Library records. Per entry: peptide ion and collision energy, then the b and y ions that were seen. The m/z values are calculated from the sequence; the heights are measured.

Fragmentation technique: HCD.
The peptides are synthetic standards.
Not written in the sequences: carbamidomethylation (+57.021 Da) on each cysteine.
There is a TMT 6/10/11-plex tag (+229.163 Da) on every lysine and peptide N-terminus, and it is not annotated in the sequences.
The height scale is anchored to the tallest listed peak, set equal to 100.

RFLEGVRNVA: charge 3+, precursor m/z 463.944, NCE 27
189.123|13 <y2>
193.639|36 <b1^2+>
267.173|15 <b2^2+>
323.716|15 <b3^2+>
388.237|80 <b4^2+>
416.748|13 <b5^2+>
459.267|38 <y4>
466.282|31 <b6^2+>
544.332|15 <b7^2+>
558.336|15 <y5>
615.357|100 <y6>
744.400|36 <y7>
857.484|13 <y8>
1004.552|8 <y9>

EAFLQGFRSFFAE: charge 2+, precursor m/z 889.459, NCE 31
148.060|5 <y1>
219.098|7 <y2>
359.213|66 <b1>
366.166|7 <y3>
430.250|43 <b2>
577.318|41 <b3>
589.830|37 <b8^2+>
633.346|17 <b9^2+>
690.402|40 <b4>
706.880|31 <b10^2+>
756.367|7 <y6>
780.414|76 <b11^2+>
815.933|100 <b12^2+>
818.461|38 <b5>
875.482|16 <b6>
903.436|5 <y7>
960.457|26 <y8>
1022.551|15 <b7>
1088.516|21 <y9>
1178.652|3 <b8>
1201.600|21 <y10>
1348.668|14 <y11>
1419.706|24 <y12>

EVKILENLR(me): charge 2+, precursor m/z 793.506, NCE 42
189.135|100 <y1>
302.219|46 <y2>
359.213|60 <b1>
416.262|37 <y3>
458.281|46 <b2>
464.815|23 <b4^2+>
521.357|22 <b5^2+>
545.304|7 <y4>
564.869|4 <y7^2+>
585.879|27 <b6^2+>
614.403|13 <y8^2+>
642.900|49 <b7^2+>
699.442|11 <b8^2+>
815.539|24 <b3>
928.623|12 <b4>
1041.707|9 <b5>
1170.750|8 <b6>
1227.799|9 <y8>
1284.793|10 <b7>

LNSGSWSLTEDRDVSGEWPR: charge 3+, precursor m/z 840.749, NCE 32
175.119|25 <y1>
272.172|17 <y2>
343.254|33 <b1>
458.251|42 <y3>
551.275|67 <y9^2+>
608.789|42 <y10^2+>
688.383|8 <b5>
731.347|17 <y6>
788.402|17 <b12^2+>
830.416|33 <y7>
845.915|33 <b13^2+>
874.462|8 <b6>
945.442|17 <y8>
961.494|17 <b7>
1031.998|100 <b17^2+>
1032.474|83 <y18^2+>
1074.578|8 <b8>
1089.496|33 <y19^2+>
1125.037|25 <b18^2+>
1173.564|17 <b19^2+>
1304.668|17 <b10>
1419.695|17 <b11>

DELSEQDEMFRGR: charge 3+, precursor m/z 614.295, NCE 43
175.119|94 <y1>
194.624|3 <y3^2+>
232.140|33 <y2>
268.159|5 <y4^2+>
333.679|25 <y5^2+>
345.197|55 <b1>
388.242|8 <y3>
398.200|52 <y6^2+>
474.240|100 <b2>
519.743|6 <y8^2+>
584.264|5 <y9^2+>
587.324|56 <b3>
627.780|7 <y10^2+>
666.350|6 <y5>
674.356|40 <b4>
684.322|6 <y11^2+>
795.393|5 <y6>
803.398|16 <b5>
1046.484|9 <b7>

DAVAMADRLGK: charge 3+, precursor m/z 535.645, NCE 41
345.197|43 <b1>
351.745|69 <y4^2+>
376.276|27 <y1>
409.258|3 <y5^2+>
416.234|50 <b2>
433.297|87 <y2>
510.297|5 <y7^2+>
515.303|64 <b3>
530.276|14 <b8^2+>
545.816|13 <y8^2+>
546.381|51 <y3>
586.340|100 <b4>
586.818|3 <b9^2+>
595.350|12 <y9^2+>
630.868|51 <y10^2+>
702.482|4 <y4>
717.380|49 <b5>
788.417|16 <b6>
888.546|3 <y6>
903.444|32 <b7>
1019.587|6 <y7>
1090.624|9 <y8>